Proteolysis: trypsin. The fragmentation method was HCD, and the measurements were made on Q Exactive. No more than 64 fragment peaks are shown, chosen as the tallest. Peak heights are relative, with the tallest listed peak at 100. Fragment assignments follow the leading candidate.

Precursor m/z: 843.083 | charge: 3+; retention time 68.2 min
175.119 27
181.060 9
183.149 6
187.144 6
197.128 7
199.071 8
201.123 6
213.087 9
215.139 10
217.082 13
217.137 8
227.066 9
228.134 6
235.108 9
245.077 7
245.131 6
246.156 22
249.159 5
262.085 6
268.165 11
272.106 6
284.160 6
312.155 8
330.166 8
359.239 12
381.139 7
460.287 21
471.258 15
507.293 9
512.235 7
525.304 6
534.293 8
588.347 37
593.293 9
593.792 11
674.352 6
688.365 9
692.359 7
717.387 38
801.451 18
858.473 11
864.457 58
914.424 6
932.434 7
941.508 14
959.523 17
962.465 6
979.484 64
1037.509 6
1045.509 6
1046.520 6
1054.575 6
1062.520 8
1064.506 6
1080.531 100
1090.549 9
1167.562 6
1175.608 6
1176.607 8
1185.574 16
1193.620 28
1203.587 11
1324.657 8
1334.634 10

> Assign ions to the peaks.
175.119 y1 +R, 246.156 y2 +A, 359.239 y3 +L, 460.287 y4 +T, 588.347 y5 +Q, 717.387 y6 +E, 864.457 y7 +F, 979.484 y8 +D, 1080.531 y9 +T, 1193.620 y10 +L, 1324.657 y11 +M, 245.077 b2 +Q[Deamidated]D, 512.235 b5 +PGL, 932.434 b8 +KEY, 1045.509 b9 +L, 1203.587 b11 +GT, 1334.634 b12 +M, 962.465 y8-NH3, 1062.520 y9-H2O, 1175.608 y10-H2O, 227.066 b2-H2O, 381.139 b4-H2O, 312.155 b6-NH3++, 914.424 b8-H2O, 1185.574 b11-H2O, 593.293 b11-H2O++, 217.082 a2, 187.144 int. LT-CO, 197.128 int. LT-H2O, 213.087 int. DP, 215.139 int. LT, 217.137 int. ML-CO, 245.131 int. ML, 268.165 int. PGL, 330.166 int. LTD, 525.304 int. PGLKE, 534.293 int. LKEY, 688.365 int. PGLKEY, 593.792 b11-H2O++ 13C, 1046.520 b9 13C, 1176.607 y10-H2O 13C

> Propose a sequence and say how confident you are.
Q[Deamidated]DPGLKEYLGTMLTDFEQTLAR (0.99)

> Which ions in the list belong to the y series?
y1, y2, y3, y4, y5, y6, y7, y8, y9, y10 and y11.

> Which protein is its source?
Dipeptide transport system permease protein DppC (COPRO5265_0638, B5Y896, Coprothermobacter proteolyticus), residues 94 to 115.